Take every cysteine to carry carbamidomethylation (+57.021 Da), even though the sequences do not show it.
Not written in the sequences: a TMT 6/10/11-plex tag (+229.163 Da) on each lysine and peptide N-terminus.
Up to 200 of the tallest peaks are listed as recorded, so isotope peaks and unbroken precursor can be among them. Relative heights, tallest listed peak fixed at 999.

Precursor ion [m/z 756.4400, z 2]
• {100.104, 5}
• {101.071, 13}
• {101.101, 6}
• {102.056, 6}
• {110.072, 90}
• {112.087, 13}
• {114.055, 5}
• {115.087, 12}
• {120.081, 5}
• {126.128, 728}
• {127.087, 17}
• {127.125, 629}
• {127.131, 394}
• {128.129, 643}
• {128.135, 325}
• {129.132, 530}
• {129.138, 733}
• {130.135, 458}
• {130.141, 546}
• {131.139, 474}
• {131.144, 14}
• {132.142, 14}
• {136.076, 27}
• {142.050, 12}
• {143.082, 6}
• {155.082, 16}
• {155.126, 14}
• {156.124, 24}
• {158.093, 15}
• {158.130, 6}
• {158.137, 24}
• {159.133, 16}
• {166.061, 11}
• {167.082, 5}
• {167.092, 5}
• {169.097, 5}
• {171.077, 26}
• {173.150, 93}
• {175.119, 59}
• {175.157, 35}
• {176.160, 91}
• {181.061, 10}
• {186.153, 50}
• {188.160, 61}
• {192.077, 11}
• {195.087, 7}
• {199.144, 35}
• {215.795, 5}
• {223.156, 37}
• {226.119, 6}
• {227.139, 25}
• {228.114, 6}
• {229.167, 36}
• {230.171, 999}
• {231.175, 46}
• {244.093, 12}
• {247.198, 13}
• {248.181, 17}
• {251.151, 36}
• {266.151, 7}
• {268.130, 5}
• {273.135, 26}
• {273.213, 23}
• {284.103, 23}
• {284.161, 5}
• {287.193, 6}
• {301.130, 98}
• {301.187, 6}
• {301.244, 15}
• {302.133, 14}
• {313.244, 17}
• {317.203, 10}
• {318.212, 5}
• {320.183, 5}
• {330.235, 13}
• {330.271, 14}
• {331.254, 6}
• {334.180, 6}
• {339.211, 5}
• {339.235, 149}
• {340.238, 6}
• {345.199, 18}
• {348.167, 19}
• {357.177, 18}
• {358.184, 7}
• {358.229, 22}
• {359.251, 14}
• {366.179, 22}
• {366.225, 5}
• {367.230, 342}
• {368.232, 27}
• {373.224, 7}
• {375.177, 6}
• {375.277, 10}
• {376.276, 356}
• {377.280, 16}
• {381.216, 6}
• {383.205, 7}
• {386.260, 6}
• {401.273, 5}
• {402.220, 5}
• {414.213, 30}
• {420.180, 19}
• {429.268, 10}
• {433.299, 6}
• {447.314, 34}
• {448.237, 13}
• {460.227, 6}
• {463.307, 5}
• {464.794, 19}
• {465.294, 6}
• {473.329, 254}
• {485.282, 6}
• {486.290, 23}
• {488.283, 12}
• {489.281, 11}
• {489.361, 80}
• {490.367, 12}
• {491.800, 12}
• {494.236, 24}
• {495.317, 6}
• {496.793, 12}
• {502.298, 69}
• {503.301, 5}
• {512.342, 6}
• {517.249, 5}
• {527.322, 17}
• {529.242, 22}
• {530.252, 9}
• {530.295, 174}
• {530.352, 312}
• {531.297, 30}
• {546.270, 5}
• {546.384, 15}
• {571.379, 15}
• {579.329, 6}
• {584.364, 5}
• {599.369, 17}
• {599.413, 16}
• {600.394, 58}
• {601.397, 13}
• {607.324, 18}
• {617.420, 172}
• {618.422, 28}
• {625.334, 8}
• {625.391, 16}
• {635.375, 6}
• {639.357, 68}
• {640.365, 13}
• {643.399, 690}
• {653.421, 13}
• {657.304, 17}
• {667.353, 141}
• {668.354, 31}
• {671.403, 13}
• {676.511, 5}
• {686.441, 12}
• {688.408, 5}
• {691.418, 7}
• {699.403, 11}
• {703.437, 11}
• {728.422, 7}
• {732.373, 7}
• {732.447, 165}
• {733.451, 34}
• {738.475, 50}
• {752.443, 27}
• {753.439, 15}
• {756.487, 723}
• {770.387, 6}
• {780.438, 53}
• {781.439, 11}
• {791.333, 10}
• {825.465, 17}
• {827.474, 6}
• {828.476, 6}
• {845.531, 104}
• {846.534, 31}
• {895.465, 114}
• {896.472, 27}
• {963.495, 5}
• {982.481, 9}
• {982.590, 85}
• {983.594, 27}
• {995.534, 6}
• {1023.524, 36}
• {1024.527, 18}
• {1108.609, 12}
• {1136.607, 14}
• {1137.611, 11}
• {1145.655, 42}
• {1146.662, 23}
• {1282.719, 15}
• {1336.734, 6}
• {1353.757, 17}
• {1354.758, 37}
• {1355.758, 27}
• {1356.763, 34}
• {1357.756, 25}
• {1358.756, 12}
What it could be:
#1 HYHIDQLK 99%
Modified residues: only the fixed ones; Molecular formula: C64[13C]8H112N16[15N]2O17; Explained intensity: 70%; Cleavages seen: 7 of 7; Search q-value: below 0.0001; Protein match: Obscurin (Obscn, A2AAJ9); Residues: 5892-5899; Protein's organism: Mus musculus; Observed mass: 1510.865 Da; Residues whose order the peaks leave open: none
Fragment matches: 230.171 tag ion, 129.138 tag reporter, 126.128 tag reporter, 128.129 tag reporter, 127.125 tag reporter, 130.141 tag reporter, 129.132 tag reporter, 131.139 tag reporter, 130.135 tag reporter, 127.131 tag reporter, 376.276 y1, 367.230 b1, 128.135 tag reporter, 530.295 b2, 617.420 y3, 732.447 y4, 339.235 a1, 667.353 b3, 895.465 b5, 845.531 y5, 110.072 H immonium, 982.590 y6, 489.361 y2, 502.298 a2, 639.357 a3, 600.394 y3-NH3, 780.438 b4, 231.175 tag ion M+1, 1145.655 y7, 1023.524 b6, 733.451 y4 M+1, 668.354 b3 M+1, 846.534 y5 M+1, 531.297 b2 M+1, 414.213 internal YHI, 618.422 y3 M+1, 983.594 y6 M+1, 136.076 Y immonium, 896.472 b5 M+1, 368.232 b1 M+1, 752.443 a4, 494.236 internal HIDQ, 1146.662 y7 M+1, 529.242 internal YHID, 366.179 internal HID, 1024.527 b6 M+1, 357.177 internal IDQ, 599.413 y3-H2O, 377.280 y1 M+1, 1136.607 b7, 132.142 tag reporter M+1, 359.251 y1-NH3, 131.144 tag reporter, 601.397 y3-NH3 M+1, 448.237 b5++, 640.365 a3 M+1, 101.071 Q immonium, 490.367 y2 M+1, 491.800 y6++, 1108.609 a7, 1137.611 b7 M+1, 781.439 b4 M+1, 358.184 internal IDQ M+1, 995.534 a6, 340.238 a1 M+1, 503.301 a2 M+1

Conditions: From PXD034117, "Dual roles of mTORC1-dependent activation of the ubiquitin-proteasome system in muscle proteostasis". Sample organism: Mus musculus. Sample details: material: skeletal muscle. The enzyme used for digestion was trypsin. MS/MS acquired on Q Exactive HF.